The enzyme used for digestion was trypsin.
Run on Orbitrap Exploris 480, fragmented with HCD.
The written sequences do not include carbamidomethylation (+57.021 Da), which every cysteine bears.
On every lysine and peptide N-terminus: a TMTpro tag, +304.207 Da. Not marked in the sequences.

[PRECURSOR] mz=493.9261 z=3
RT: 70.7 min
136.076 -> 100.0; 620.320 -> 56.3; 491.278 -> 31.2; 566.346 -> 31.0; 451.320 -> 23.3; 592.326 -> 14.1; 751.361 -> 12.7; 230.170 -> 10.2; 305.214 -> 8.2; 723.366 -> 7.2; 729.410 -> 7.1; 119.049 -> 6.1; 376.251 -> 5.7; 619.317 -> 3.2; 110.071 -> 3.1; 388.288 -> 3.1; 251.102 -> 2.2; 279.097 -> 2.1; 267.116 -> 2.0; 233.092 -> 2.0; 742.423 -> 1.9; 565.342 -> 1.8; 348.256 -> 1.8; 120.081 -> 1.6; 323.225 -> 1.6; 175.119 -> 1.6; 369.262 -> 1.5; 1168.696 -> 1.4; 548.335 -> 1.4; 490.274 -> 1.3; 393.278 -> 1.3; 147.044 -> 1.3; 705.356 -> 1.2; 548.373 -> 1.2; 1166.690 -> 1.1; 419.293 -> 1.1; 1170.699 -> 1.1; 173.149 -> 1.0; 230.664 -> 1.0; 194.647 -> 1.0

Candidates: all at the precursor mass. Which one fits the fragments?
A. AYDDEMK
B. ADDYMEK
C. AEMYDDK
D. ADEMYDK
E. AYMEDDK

ADEMYDK, choice D. Per candidate, the matched b and y ions number 2 for A, 3 for B, 3 for C, 7 for D and 3 for E.

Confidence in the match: high
Fragment ions: y1 +K = 451.320, y2 +D = 566.346, y3 +Y = 729.410, b1 +A = 376.251, b2 +D = 491.278, b3 +E = 620.320, b4 +M = 751.361, y2-H2O = 548.335, a1 = 348.256, a3 = 592.326, a4 = 723.366, YD-CO internal = 251.102, YD internal = 279.097, imm. Y = 136.076, whole tag = 305.214